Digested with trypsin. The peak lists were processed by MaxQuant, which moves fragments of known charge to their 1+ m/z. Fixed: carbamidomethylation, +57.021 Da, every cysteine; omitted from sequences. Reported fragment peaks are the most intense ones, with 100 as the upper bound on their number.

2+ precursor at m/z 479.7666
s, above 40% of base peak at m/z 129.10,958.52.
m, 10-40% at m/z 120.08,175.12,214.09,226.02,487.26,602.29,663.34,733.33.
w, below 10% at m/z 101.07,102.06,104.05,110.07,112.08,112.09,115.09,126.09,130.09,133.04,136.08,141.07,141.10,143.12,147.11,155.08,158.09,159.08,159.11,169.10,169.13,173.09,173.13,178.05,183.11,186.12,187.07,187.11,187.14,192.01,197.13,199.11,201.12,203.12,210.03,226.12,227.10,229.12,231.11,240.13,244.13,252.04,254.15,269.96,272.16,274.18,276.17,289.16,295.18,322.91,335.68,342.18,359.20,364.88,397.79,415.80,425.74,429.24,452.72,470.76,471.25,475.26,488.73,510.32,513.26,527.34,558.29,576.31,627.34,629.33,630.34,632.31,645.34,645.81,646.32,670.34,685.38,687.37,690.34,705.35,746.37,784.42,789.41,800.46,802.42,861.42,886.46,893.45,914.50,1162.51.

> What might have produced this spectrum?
{"TGICPVRR": "98%"}

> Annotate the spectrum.
  112.09 Imm-R-NH3
  133.04 Imm-C(cam)
  141.07 b2-H2O+
  158.09 y1-NH3+
  159.08 b2+
  175.12 y1+
  254.15 b3-H2O+
  272.16 b3+
  335.68 y5-NH3++
  429.24 y7++
  470.76 p-H2O++
  471.25 p-NH3++
  510.32 y4-NH3+
  527.34 y4+
  670.34 y5-NH3+
  687.37 y5+
  784.42 b7+
  800.46 y6+
  958.52 p+

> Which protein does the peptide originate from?
Axonemal dynein light intermediate polypeptide 1 (Dnali1, Q8BVN8), residues 118 to 125.

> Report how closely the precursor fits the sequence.
Theory gives m/z 479.7662; the error is then +0.9 ppm.

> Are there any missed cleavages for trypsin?
Total missed: 1 (after R7).

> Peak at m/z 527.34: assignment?
m/z 527.34: y4+, the last 4 residues (PVRR), charge 1+.